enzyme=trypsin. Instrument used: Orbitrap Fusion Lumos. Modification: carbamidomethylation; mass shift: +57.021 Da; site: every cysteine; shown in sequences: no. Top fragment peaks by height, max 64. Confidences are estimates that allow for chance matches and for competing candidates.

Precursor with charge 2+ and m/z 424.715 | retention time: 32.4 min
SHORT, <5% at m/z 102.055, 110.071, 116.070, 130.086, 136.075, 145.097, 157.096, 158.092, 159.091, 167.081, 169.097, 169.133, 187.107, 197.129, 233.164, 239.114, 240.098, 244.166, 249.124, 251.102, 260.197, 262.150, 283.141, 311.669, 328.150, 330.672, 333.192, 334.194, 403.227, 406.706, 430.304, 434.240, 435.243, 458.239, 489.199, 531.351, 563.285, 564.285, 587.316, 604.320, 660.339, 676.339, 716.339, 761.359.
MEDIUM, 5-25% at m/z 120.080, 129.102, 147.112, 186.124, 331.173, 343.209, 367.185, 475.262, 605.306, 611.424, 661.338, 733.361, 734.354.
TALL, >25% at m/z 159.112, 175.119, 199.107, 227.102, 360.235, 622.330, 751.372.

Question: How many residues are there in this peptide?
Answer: 7 residues.

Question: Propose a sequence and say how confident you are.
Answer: PEFDGKR [0.99]

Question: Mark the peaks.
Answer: y1 (175.119), y3 (360.235), y4 (475.262), y5 (622.330), y5²⁺ (311.669), y6 (751.372), b2 (227.102), b4 (489.199), y1-NH3 (158.092), y3-NH3 (343.209), y4-NH3 (458.239), y5-H2O (604.320), y5-NH3 (605.306), y6-H2O (733.361), y6-H2O²⁺ (367.185), a2 (199.107), GK internal (186.124), immonium E (102.055), immonium F (120.080)

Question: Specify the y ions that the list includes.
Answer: y1, y3, y4, y5 and y6.

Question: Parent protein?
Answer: Putative endoplasmin-like protein (HSP90B2P, Q58FF3), residues 220 to 226 (not unique: other genes encoding it, 1).

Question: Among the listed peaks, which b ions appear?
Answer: b2 and b4.

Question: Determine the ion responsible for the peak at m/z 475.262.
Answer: The peak at m/z 475.262 is the ion y4, which here means the last 4 residues (DGKR), charge 1+.